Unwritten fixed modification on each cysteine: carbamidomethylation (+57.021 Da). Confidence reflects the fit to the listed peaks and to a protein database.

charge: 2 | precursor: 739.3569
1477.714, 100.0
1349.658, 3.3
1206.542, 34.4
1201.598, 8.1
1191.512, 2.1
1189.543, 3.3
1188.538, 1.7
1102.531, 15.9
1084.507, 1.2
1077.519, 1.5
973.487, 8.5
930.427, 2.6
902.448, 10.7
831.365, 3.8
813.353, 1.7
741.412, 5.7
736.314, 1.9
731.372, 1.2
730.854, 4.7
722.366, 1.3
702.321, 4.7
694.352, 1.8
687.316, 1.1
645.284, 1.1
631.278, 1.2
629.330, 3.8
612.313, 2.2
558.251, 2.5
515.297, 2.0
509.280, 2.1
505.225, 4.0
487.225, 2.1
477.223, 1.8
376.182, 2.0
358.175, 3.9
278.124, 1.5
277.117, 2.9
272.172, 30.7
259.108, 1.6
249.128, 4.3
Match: EFVEACLNKDPR (confident)
Molecular formula: C63H100N18O21S
Calculated mass: 1476.7031 Da
Matched intensity: 86%
Organism: Mus musculus
Peaks accounted for: 1477.714 precursor; 1206.542 b(10); 272.172 y(2); 1102.531 y(9); 902.448 y(7); 973.487 y(8); 1201.598 y(10); 730.854 precursor-NH3++; 249.128 a(2); 505.225 b(4); 358.175 b(3)-H2O; 831.365 b(7)-H2O; 629.330 y(5); 277.117 b(2); 558.251 b(5)-H2O; 612.313 y(5)-NH3; 487.225 b(4)-H2O; 376.182 b(3); 515.297 y(4); 1188.538 b(10)-H2O; 259.108 b(2)-H2O; 1084.507 y(9)-H2O

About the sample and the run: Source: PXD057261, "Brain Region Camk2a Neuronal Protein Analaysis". Origin (species): Mus musculus. The sample: extract: BONCAT-labelled protein enrichment (DBCO beads). The sample was digested using trypsin. Instrument used: timsTOF Pro.